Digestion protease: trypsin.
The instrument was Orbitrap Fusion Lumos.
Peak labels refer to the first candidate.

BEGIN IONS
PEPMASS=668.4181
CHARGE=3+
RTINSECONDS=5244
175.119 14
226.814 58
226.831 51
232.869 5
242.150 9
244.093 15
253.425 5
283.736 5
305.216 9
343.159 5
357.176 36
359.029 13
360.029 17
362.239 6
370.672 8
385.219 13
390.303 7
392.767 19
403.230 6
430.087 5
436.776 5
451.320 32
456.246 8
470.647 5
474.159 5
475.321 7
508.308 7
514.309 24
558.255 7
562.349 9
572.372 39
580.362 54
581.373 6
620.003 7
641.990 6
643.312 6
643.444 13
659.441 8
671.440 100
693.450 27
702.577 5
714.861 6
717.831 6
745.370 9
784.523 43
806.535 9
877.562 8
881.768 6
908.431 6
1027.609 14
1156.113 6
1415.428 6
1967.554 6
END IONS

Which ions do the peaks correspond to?
451.320 [y1 +K[+304.2071]], 580.362 [y2 +E], 693.450 [y3 +I], 806.535 [y4 +L], 877.562 [y5 +A], 362.239 [b1 +[+304.2071]-G], 572.372 [b3 +PL], 671.440 [b4 +V], 784.523 [b5 +L], 1027.609 [b7 +QD], 562.349 [y2-H2O], 643.444 [a4], 242.150 [int(LQ)], 244.093 [int(QD)], 343.159 [int(QDV)], 357.176 [int(LQD)], 456.246 [int(VLQD)], 305.216 [intact tag]

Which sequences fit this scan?
* [+304.2071]-GPLVLQDVALIEK[+304.2071]	firm, 99%